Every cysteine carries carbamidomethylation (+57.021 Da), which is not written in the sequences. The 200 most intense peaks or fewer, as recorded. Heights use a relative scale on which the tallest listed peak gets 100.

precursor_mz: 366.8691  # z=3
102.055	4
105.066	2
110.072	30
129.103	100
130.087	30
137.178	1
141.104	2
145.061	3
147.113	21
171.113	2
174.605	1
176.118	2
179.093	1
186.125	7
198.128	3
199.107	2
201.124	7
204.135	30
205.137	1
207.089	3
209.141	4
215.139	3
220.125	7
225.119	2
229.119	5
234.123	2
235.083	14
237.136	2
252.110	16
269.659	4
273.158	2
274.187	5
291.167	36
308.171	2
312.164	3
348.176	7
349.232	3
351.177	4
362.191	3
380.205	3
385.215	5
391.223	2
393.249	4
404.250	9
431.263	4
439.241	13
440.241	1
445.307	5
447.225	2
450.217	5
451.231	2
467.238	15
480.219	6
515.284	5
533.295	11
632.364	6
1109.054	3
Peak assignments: 147.113: y1; 204.135: y2; 291.167: y3; 404.250: y4; 533.295: y5; 632.364: y6; 385.215: y7^2; 467.238: b4; 234.123: b4^2; 348.176: b6^2; 129.103: y1-H2O; 130.087: y1-NH3; 186.125: y2-H2O; 273.158: y3-H2O; 515.284: y5-H2O; 308.171: y6-NH3^2; 199.107: b2-NH3; 312.164: b3-H2O; 225.119: b4-H2O^2; 439.241: a4; 145.061: int(SG); 201.124: int(IS); 209.141: int(HV-CO); 229.119: int(VE); 237.136: int(HV); 252.110: int(NH); 351.177: int(NHV); 380.205: int(KNH); 480.219: int(NHVE); 102.055: Imm-E; 110.072: Imm-H; 205.137: y2 isotope; 440.241: a4 isotope
Call: SKNHVEISGK
P(correct): 99%
Mods: none | Molecular formula: C46H79N15O16 | Mass error: +2.3 ppm | Share of listed intensity explained: 83% | From protein: Alanine--tRNA ligase (alaS, A0AA87NP49) | Location: 20-29 | Measured neutral mass: 1097.585 Da | Residues whose order the peaks leave open: S1-N3

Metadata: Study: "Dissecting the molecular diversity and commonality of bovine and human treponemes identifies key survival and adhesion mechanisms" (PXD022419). Digested with trypsin. Acquisition instrument: Q Exactive.